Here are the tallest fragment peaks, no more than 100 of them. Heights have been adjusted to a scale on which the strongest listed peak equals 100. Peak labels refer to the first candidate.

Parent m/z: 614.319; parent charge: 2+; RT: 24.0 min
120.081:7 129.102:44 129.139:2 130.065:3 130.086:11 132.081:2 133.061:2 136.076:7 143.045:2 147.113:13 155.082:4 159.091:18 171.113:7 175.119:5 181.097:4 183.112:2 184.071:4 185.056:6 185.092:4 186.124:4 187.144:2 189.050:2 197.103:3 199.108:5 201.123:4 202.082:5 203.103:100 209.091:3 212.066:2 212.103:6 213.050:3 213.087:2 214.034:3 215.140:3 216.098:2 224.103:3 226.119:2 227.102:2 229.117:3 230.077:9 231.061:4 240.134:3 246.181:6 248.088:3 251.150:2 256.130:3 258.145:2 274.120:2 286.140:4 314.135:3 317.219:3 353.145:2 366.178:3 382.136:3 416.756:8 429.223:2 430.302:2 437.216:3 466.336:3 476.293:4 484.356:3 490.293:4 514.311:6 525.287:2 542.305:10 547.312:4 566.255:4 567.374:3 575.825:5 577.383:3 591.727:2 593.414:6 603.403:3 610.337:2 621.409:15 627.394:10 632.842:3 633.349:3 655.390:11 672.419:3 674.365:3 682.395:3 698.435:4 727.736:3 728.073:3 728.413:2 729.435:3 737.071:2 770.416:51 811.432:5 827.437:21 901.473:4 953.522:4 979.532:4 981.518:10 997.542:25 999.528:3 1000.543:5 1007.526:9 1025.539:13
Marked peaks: 203.103 -> y2; 429.223 -> b5; 542.305 -> b6; 655.390 -> b7; 770.416 -> b8; 827.437 -> b9; 1025.539 -> b11; 185.092 -> y2-18; 286.140 -> y3-18; 197.103 -> b2-17; 1007.526 -> b11-18; 514.311 -> a6; 627.394 -> a7; 997.542 -> a11; 216.098 -> internal ASG; 240.134 -> internal SGL-18; 256.130 -> internal GPT; 258.145 -> internal SGL
Assignment: GRASGLLDGPTPS, 0.99
Bond coverage: 6 of 12
Protein match: 6-phosphogluconate dehydrogenase, decarboxylating (AA0117_g11404, A0A177D5X7)
Position in protein: 301-313
Observed mass: 1226.623 Da
Specificity: one end was not made by the enzyme
Order not fixed by the main ion series: G1-G5, P10-T11, P12-S13

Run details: The sample: organism: Alternaria alternata; material: resting conidia. Digested with trypsin. Acquisition was done on Q Exactive.